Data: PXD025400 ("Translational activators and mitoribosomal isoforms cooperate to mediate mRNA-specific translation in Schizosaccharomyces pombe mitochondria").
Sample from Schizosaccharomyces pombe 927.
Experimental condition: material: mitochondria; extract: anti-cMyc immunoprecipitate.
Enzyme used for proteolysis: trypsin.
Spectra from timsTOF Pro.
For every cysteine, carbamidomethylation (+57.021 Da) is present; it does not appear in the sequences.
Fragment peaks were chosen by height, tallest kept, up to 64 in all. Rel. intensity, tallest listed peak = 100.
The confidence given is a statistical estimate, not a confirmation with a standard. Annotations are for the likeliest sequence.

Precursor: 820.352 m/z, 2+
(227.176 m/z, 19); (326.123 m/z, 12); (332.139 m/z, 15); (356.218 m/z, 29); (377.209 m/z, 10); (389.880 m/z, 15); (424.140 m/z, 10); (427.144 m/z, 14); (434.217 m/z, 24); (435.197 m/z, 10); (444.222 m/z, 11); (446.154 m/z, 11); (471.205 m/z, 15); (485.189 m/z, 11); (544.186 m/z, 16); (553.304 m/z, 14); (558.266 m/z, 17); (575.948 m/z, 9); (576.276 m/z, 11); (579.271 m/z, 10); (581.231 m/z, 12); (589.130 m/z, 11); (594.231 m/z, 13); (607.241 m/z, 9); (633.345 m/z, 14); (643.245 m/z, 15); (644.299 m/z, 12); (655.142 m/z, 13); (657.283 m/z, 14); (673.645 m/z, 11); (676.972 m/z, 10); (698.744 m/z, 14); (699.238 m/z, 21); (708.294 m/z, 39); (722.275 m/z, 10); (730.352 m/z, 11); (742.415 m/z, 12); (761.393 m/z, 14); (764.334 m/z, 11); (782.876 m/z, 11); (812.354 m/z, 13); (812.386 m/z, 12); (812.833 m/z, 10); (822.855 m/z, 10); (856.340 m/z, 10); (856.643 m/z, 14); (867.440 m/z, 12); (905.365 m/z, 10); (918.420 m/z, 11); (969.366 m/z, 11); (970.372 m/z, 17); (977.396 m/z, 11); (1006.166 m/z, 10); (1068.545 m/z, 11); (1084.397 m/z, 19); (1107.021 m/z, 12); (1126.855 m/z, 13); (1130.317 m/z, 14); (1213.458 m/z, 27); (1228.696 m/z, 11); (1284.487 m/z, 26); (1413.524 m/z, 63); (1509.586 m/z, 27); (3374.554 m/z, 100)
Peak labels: 434.217 y3, 708.294 y5, 969.366 y7, 485.189 y7²⁺, 1084.397 y8, 1213.458 y9, 1284.487 y10, 1413.524 y11, 227.176 b2, 356.218 b3, 698.744 y11-NH3²⁺, 1509.586 y12-NH3
Candidates:
1) LIEAEDNM[+15.9949]NCQMR (99%)
Calculated mass: 1638.6800 Da | Share of listed intensity explained: 30% | Bonds covered: 7 of 12 | From protein: Small nuclear ribonucleoprotein Sm D3 (smd3, Q9UUC6) | Observed mass: 1638.689 Da | Stretches of unproven order: N7-M8, N9-C10, Q11-R13